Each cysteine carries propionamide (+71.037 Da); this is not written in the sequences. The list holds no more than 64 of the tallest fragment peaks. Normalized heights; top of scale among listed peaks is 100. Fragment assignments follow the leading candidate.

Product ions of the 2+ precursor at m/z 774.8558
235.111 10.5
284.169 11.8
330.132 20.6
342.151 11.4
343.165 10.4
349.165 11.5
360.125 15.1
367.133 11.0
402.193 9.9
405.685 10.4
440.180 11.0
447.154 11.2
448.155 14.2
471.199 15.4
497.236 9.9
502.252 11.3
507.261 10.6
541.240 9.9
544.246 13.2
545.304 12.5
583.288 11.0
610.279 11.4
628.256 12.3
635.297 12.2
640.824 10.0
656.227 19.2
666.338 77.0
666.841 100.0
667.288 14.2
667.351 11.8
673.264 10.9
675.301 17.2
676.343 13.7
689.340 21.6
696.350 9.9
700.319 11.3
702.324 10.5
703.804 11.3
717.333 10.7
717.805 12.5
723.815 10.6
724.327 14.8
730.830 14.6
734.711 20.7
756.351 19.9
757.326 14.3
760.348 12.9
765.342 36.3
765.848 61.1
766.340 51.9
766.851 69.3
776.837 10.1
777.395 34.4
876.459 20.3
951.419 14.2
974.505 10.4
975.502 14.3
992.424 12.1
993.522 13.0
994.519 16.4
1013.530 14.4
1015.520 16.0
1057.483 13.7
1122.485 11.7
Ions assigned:
- y4, 545.304
- y5, 676.343
- y6, 777.395
- y7, 876.459
- y8, 1013.530
- y8^2, 507.261
- b5, 673.264
- y11-NH3^2, 702.324
- b5-NH3, 656.227
- parent-H2O^2, 765.848
- parent-NH3^2, 766.340
Peptide call: QDYEHVTMLQER
Est. probability: 70%
Next best: -

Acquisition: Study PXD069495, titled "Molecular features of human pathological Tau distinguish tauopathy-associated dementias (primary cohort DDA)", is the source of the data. Sample origin: Homo sapiens. Sample conditions: material: cerebral cortex; clinical group: Alzheimer disease; extract: sarkosyl-insoluble fraction. Cleavage enzyme: trypsin. Run on timsTOF Pro.